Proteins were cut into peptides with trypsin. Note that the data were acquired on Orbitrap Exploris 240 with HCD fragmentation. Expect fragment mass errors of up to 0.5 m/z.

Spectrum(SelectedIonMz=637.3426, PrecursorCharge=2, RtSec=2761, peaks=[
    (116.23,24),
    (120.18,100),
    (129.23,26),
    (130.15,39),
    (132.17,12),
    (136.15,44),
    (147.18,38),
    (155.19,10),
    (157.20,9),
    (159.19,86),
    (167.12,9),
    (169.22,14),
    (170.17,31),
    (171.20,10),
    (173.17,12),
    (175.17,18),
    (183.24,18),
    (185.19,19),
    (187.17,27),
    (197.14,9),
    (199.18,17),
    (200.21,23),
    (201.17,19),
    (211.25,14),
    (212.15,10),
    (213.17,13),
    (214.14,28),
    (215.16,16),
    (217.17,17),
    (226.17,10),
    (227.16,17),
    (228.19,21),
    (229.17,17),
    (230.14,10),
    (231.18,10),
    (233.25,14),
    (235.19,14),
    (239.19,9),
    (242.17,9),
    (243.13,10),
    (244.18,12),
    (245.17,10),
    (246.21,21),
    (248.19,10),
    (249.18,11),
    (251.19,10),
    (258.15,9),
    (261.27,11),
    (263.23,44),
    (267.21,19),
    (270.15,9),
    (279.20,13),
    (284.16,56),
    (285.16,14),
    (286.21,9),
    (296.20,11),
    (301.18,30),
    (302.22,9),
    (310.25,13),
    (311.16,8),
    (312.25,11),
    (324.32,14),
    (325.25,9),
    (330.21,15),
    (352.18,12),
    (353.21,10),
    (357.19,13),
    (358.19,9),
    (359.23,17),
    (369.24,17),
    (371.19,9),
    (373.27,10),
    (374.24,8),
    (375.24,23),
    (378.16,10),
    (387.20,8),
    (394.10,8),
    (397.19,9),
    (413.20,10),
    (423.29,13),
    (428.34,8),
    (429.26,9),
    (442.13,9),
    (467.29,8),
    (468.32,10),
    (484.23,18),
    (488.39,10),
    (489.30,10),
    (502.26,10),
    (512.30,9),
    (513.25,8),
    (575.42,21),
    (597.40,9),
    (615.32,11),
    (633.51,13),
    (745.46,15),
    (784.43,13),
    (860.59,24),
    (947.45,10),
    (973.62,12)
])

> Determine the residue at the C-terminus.
The residue is lysine (K).

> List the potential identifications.
#1 WNIDGLSEIVK (0.99)

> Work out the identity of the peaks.
147.18 is y1; 246.21 is y2; 359.23 is y3; 488.39 is y4; 575.42 is y5; 745.46 is y7; 860.59 is y8; 973.62 is y9; 301.18 is b2; 130.15 is y1-NH3; 228.19 is y2-H2O; 284.16 is b2-NH3; 397.19 is b3-NH3; 512.30 is b4-NH3